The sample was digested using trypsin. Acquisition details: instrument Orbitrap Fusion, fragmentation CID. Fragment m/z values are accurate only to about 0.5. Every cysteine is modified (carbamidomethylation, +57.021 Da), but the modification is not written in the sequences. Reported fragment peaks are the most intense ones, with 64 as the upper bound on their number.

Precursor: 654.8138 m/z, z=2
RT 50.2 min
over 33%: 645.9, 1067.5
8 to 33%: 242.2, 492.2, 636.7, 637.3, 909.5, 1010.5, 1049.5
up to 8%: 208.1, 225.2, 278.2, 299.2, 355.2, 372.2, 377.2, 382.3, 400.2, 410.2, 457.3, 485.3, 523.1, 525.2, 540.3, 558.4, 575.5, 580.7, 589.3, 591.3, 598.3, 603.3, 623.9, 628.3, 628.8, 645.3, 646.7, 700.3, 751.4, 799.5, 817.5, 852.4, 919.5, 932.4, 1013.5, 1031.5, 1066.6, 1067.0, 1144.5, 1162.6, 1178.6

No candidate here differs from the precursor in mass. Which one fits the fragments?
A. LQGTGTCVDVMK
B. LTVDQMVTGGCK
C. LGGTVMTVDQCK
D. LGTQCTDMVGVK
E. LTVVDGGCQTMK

Candidate A.

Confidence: 0.99
Annotated peaks:
| m/z | ion |
|---|---|
| 225.2 | b2-NH3 |
| 242.2 | b2 |
| 278.2 | y2 |
| 299.2 | b3 |
| 377.2 | y3 |
| 382.3 | b4-H2O |
| 400.2 | b4 |
| 457.3 | b5 |
| 492.2 | y4 |
| 540.3 | b6-H2O |
| 589.3 | y11-H2O^2 |
| 591.3 | y5 |
| 598.3 | y11^2 |
| 645.9 | precursor-H2O^2 |
| 700.3 | b7-H2O |
| 751.4 | y6 |
| 799.5 | b8-H2O |
| 852.4 | y7 |
| 909.5 | y8 |
| 932.4 | b9 |
| 1010.5 | y9 |
| 1013.5 | b10-H2O |
| 1031.5 | b10 |
| 1049.5 | y10-H2O |
| 1067.5 | y10 |
| 1144.5 | b11-H2O |
| 1162.6 | b11 |